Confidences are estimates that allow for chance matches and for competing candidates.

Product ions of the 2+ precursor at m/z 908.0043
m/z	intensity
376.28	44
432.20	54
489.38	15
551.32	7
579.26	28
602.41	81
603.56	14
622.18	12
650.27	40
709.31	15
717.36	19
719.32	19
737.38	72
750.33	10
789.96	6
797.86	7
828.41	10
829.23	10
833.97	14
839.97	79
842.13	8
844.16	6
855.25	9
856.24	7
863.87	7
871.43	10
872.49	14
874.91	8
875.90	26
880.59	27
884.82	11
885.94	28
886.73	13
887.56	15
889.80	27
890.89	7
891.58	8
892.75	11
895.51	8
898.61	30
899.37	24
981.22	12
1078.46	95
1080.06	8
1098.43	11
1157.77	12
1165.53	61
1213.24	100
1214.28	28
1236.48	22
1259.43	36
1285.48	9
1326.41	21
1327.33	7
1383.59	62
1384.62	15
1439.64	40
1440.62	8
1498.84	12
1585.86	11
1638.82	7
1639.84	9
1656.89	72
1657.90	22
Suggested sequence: [TMT6plex]-SDFASPTYDLIK[TMT6plex] [very strong, 99%]
Mods: a TMT 6/10/11-plex tag on the N-terminus and a TMT 6/10/11-plex tag on K12
Elemental formula: C78[13C]8H133N15[15N]2O25
Theoretical neutral mass: 1813.9868 Da
Intensity explained: 60%
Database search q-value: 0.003
Source protein: CUB and zona pellucida-like domain-containing protein 1 (CUZD1, Q86UP6)
Protein positions: 448-459
Precursor neutral mass: 1813.994 Da
Specificity: one end was not made by the enzyme
Order not shown by the fragments: P6-T7
Identified fragments: {"376.28": "y1", "489.38": "y2", "602.41": "y3", "717.36": "y4", "880.59": "y5", "1078.46": "y7", "1165.53": "y8", "1236.48": "y9", "1383.59": "y10", "1498.84": "y11", "432.20": "b2", "579.26": "b3", "650.27": "b4", "737.38": "b5", "1098.43": "b8", "1213.24": "b9", "1326.41": "b10", "1439.64": "b11", "719.32": "b5-H2O", "551.32": "a3", "622.18": "a4", "709.31": "a5", "603.56": "y3 iso1", "1214.28": "b9 iso1", "1327.33": "b10 iso1", "1384.62": "y10 iso1", "1440.62": "b11 iso1"}

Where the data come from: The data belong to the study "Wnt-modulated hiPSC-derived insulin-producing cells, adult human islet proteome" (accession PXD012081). The sample analysed here came from Homo sapiens. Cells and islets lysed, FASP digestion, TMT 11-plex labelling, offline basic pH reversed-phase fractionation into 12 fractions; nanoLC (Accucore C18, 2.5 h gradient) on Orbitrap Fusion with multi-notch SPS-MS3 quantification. The sample: run type: fraction series; material: hiPSC-derived pancreatic endocrine cells and adult pancreatic islets (mixed in TMT pool); extract: basic pH reversed-phase peptide fraction. Digestion: trypsin. Instrument and fragmentation method: Orbitrap Fusion, CID. Fragment tolerance: 0.5 m/z.